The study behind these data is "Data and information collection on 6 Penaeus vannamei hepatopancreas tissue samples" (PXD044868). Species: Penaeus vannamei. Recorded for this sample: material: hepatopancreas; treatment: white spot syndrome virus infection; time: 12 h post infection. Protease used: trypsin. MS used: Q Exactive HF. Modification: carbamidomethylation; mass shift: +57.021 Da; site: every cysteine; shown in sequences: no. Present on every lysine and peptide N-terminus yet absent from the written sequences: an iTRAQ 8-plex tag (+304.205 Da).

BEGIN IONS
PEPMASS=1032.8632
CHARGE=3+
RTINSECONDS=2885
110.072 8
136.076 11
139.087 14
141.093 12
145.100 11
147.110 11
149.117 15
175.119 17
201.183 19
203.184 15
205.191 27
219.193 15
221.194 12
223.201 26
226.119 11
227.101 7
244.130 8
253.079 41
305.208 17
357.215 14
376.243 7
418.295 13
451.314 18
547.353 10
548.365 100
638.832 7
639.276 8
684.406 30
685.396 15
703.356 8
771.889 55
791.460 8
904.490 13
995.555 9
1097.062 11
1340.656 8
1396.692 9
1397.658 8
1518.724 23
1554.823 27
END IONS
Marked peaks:
mz,ion
175.119,y1+
684.406,y6+
995.555,y9+
1554.823,y14+
1097.062,y19++
418.295,b1+
904.490,b5+
771.889,b10++
110.072,H immonium
136.076,Y immonium
Best candidate: LEELDHTREDPEVYAPVDIGLPER (prob. 0.90)
Modifications: only the fixed ones; Molecular formula: C129[13C]7H214N35[15N]O46; Error: -1.3 ppm; Order not fixed by the main ion series: E2-D5, H6-D10, P11-A15, P16-D18, I19-E23